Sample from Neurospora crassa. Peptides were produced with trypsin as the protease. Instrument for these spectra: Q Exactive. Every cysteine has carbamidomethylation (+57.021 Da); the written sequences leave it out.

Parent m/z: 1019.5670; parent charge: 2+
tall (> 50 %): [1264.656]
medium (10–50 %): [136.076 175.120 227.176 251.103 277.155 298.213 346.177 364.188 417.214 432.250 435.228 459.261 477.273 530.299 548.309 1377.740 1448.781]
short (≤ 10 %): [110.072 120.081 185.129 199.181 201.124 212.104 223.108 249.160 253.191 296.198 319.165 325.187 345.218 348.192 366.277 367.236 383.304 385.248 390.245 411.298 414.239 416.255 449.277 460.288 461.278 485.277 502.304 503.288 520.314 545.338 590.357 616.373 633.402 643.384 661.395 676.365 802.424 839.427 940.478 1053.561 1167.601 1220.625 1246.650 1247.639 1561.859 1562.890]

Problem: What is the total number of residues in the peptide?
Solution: 18 residues in total.

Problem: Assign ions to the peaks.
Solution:
y1	175.120
y4	460.288
y6	676.365
y7	839.427
y8	940.478
y9	1053.561
y10	1167.601
y11	1264.656
y12	1377.740
y13	1448.781
y14	1561.859
b2	201.124
b3	364.188
b4	477.273
b5	590.357
b6	661.395
y11-H2O	1246.650
y11-NH3	1247.639
b3-H2O	346.177
b4-H2O	459.261
b6-H2O	643.384
a4	449.277
a6	633.402
int. LA	185.129
int. LL-CO	199.181
int. PN	212.104
int. SY-CO	223.108
int. LL	227.176
int. YL-CO	249.160
int. SY	251.103
int. YL	277.155
int. LLA	298.213
int. LPN	325.187
int. LLAL	411.298
int. YLLA	461.278
imm. Y	136.076

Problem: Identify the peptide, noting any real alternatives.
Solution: LSYLLALPNLTYSEITAR
ID confidence: confident
Next best: none close

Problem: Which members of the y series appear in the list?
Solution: y1, y4, y6, y7, y8, y9, y10, y11, y12, y13 and y14.

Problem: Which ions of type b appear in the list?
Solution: b2, b3, b4, b5 and b6.

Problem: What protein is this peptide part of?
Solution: asparaginase (NCU03768, V5ILF4), residues 357 to 374.